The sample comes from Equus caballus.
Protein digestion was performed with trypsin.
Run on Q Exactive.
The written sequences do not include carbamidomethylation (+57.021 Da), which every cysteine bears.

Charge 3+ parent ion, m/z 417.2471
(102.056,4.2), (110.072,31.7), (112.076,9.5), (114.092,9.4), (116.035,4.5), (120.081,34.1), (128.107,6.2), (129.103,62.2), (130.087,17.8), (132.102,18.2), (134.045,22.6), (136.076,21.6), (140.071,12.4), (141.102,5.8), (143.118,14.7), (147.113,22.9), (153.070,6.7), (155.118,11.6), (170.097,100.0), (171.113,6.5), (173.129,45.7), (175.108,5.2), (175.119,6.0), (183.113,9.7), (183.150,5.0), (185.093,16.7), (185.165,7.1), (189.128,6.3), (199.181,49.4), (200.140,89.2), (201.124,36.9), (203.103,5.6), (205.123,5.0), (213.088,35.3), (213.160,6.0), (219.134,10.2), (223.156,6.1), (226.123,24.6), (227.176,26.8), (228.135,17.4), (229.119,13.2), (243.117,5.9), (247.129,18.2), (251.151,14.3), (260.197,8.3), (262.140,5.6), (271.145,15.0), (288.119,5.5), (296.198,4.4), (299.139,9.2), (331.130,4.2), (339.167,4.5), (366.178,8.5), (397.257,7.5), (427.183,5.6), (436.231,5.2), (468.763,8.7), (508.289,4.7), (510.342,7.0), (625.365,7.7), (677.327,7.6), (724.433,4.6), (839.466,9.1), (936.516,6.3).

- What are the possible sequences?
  {"ISLPDVDLHLK": "near certain, 99%"}

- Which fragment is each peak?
  * 147.11 = y1
* 260.20 = y2
* 397.26 = y3
* 510.34 = y4
* 724.43 = y6
* 839.47 = y7
* 936.52 = y8
* 468.76 = y8(2+)
* 201.12 = b2
* 129.10 = y1-H2O
* 130.09 = y1-NH3
* 183.11 = b2-H2O
* 296.20 = b3-H2O
* 173.13 = a2
* 625.37 = precursor(2+)
* 366.18 = int(DLH)
* 427.18 = int(PDVD)
* 677.33 = int(PDVDLH)
* 110.07 = imm(H)